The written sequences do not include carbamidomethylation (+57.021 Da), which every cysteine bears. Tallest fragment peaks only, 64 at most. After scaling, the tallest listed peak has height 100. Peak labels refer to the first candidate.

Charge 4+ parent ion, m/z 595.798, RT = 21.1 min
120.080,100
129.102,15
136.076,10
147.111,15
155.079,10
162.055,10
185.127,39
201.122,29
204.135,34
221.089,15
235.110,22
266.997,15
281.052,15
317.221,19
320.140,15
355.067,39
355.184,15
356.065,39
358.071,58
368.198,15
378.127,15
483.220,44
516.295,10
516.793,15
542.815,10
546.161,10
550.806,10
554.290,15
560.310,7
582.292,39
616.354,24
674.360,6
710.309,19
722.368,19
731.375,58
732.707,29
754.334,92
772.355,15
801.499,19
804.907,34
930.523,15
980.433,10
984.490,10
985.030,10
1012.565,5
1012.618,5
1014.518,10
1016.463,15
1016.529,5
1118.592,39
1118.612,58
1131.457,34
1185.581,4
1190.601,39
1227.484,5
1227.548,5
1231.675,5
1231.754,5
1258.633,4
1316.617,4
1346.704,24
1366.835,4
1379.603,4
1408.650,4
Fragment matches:
m/z 147.111: y_1 +K
m/z 204.135: y_2 +G
m/z 317.221: y_3 +L
m/z 801.499: y_7
m/z 930.523: y_8 +E
m/z 516.295: y_9++ +T
m/z 1118.612: y_10 +S
m/z 1231.675: y_11 +L
m/z 616.354: y_11++
m/z 1346.704: y_12 +D
m/z 731.375: y_13++ +D
m/z 804.907: y_14++ +F
m/z 772.355: b_8
m/z 129.102: y_1-H2O
m/z 550.806: y_10-H2O++
m/z 722.368: y_13-H2O++
m/z 368.198: b_4-H2O
m/z 483.220: b_5-H2O
m/z 582.292: b_6-H2O
m/z 754.334: b_8-H2O
m/z 1131.457: b_11-H2O
m/z 201.122: int. LS
m/z 378.127: int. DFD
m/z 120.080: immonium F
Sequence: EAGKDVGDFDDLSTENEKLLGK
Probability: 90%
Mods: none
Elemental formula: C101H162N26O40
Share of listed intensity explained: 55%
Bond coverage: 11 of 21
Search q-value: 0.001
Residues the ladder does not order: E1-D8, N16-L19

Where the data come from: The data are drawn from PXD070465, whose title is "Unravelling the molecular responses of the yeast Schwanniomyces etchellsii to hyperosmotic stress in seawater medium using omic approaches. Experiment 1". Sample conditions: organism: Schwanniomyces etchellsii; strain: CECT 11406; material: yeast cells. Protease: trypsin. The experiment used TripleTOF 6600+ as its mass spectrometer.